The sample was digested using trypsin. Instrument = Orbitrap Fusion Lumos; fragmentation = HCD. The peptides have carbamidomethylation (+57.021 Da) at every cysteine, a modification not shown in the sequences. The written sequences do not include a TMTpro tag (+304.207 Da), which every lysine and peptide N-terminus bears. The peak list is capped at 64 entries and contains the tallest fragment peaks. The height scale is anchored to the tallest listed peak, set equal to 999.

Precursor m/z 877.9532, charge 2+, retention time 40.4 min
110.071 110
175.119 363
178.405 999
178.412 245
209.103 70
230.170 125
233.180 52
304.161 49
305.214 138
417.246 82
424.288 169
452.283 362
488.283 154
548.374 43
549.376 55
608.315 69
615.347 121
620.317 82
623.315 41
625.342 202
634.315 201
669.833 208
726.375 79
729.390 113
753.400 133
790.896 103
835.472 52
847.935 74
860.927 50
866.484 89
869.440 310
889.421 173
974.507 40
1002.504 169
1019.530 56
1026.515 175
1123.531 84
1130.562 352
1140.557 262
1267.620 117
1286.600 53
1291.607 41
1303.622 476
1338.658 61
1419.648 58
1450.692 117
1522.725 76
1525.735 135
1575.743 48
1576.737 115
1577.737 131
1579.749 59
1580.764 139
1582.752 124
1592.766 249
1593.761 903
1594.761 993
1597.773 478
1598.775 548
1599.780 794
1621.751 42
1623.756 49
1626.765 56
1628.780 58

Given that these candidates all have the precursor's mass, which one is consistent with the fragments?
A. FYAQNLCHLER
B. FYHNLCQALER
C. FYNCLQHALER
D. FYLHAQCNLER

The answer is C. In terms of matched b and y ions, the counts are 12 for A, 15 for B, 22 for C and 12 for D.

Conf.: high
Interpreted peaks:
175.119: y1
304.161: y2
417.246: y3
488.283: y4
625.342: y5
753.400: y6
866.484: y7
1026.515: y8
1140.557: y9
1303.622: y10
452.283: b1
615.347: b2
729.390: b3
889.421: b4
1002.504: b5
1130.562: b6
1267.620: b7
634.315: b7²⁺
1338.658: b8
669.833: b8²⁺
726.375: b9²⁺
790.896: b10²⁺
608.315: y5-NH3
1123.531: y9-NH3
1286.600: y10-NH3
424.288: a1
974.507: a5
869.440: precursor-NH3²⁺
209.103: int(HA)
110.071: H immonium
305.214: cleaved tag